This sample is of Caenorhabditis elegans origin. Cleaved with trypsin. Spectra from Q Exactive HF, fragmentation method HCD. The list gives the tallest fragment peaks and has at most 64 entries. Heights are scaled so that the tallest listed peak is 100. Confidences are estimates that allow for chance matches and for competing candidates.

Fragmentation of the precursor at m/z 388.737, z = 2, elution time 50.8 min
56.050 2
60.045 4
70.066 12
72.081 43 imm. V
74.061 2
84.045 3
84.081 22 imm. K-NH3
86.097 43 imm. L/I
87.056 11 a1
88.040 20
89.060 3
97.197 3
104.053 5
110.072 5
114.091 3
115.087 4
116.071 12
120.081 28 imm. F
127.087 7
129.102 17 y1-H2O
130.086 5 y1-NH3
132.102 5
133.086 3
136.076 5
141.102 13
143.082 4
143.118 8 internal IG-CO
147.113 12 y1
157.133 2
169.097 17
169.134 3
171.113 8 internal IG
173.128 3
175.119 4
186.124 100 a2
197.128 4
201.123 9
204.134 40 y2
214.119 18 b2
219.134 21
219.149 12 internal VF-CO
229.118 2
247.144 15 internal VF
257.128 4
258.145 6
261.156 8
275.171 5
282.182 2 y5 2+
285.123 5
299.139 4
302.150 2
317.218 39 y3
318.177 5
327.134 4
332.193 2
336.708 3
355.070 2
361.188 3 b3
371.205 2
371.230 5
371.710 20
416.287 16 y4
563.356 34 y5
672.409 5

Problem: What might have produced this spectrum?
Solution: NVFVIGK
Assignment confidence: confident
Could also be: n/a

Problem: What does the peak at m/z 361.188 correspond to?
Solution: The ion b3 accounts for m/z 361.188: the first 3 residues (NVF), charge 1+.

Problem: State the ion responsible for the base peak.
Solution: The m/z 186.124 peak is a2, meaning the first 2 residues (NV), charge 1+, minus CO.